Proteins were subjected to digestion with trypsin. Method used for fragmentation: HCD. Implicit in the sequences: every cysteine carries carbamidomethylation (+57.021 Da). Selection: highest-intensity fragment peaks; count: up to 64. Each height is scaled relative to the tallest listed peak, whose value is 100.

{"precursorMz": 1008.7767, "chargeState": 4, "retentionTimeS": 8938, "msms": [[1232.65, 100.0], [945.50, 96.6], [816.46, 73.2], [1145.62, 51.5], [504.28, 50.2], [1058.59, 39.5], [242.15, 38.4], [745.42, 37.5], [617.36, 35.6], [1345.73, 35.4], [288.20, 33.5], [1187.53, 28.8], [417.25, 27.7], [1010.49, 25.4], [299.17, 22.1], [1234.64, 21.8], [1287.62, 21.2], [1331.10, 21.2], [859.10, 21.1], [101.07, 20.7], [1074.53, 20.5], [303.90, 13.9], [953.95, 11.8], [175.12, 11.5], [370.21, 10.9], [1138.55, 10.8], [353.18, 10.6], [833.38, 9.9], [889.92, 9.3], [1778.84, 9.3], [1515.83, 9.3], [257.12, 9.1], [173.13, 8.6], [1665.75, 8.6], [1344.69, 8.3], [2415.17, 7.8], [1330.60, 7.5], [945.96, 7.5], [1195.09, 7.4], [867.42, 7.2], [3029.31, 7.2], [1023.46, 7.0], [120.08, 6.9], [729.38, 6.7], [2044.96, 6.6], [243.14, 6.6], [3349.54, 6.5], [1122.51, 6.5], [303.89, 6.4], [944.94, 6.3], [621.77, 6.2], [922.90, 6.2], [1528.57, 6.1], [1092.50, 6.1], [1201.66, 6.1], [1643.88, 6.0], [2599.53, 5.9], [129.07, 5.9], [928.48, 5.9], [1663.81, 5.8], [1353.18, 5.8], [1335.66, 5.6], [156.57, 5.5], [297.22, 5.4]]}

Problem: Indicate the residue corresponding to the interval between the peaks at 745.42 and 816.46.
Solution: Observed 71.04, residue mass 71.04, matched to alanine (A).

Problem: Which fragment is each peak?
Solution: {"y1 +R": 175.12, "y2 +L": 288.20, "y3 +E": 417.25, "y4 +S": 504.28, "y5 +L": 617.36, "y6 +Q": 745.42, "y7 +A": 816.46, "y8 +E": 945.50, "y9 +I": 1058.59, "y10 +S": 1145.62, "y11 +S": 1232.65, "y12 +I": 1345.73, "y14 +GL": 1515.83, "y15 +Q": 1643.88, "b2 +AG": 129.07, "b3 +L": 242.15, "b15": 1665.75, "b15^2": 833.38, "b16 +L": 1778.84, "b16^2": 889.92, "b17^2 +Q": 953.95, "b18^2 +L": 1010.49, "b19^2 +Q": 1074.53, "b20^2 +Q": 1138.55, "b21^2 +I": 1195.09, "b23^2 +QG": 1287.62, "y8-17": 928.48, "b4-18": 353.18, "b9-18": 867.42, "b17-18^2": 944.94, "b24-17^2": 1335.66, "a2": 101.07, "parent^3": 1344.69, "internal LE": 243.14, "internal QQ": 257.12, "internal IQG": 299.17, "internal QLQ": 370.21}

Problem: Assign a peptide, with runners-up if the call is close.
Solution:
#1 AGLENTVAETECRYALQLQQIQGLISSIEAQLSELR, probability 99%